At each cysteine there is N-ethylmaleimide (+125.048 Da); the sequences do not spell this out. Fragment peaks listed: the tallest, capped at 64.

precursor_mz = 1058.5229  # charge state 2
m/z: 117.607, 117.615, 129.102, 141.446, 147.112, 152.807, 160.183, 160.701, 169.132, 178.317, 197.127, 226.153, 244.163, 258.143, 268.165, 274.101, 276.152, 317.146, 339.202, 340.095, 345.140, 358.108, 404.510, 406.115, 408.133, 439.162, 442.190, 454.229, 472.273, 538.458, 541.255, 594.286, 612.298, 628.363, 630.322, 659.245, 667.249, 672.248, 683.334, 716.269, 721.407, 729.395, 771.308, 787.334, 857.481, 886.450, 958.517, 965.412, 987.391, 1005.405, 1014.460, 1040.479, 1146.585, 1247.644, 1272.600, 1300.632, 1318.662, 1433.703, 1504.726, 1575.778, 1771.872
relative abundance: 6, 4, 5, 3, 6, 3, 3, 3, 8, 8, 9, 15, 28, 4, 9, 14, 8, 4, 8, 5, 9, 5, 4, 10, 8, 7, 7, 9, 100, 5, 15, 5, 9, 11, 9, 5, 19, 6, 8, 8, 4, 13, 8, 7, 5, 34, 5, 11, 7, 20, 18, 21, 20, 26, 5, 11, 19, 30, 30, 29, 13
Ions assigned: {"y1-H2O+": 129.10, "y1+": 147.11, "int(PV-CO)": 169.13, "int(PV)": 197.13, "y2-H2O+": 258.14, "int(APV)": 268.17, "b3+": 274.10, "y2+": 276.15, "int(APVA)": 339.20, "b4+": 345.14, "b5+": 442.19, "int(PVAAD)": 454.23, "y4+": 472.27, "b6+": 541.26, "b7-H2O+": 594.29, "b7+": 612.30, "y6+": 628.36, "b8+": 683.33, "y7+": 729.40, "y8+": 857.48, "y18++": 886.45, "y9+": 958.52, "y11+": 1146.59, "y12+": 1247.64, "y13+": 1318.66, "y14+": 1433.70, "y15+": 1504.73, "y16+": 1575.78, "y18+": 1771.87}
Peptide: ASDAPVAADATSTTQTGVPVEK, confident
PTMs: none | Molecular formula: C88H146N24O36 | Calculated monoisotopic mass: 2115.0332 Da | Cleavage: one end was not made by the enzyme

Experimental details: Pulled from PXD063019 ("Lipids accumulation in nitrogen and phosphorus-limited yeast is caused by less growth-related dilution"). Species in the dataset: Yarrowia lipolytica and Rhodotorula toruloides. Proteins were digested with trypsin. The fragments were produced by HCD.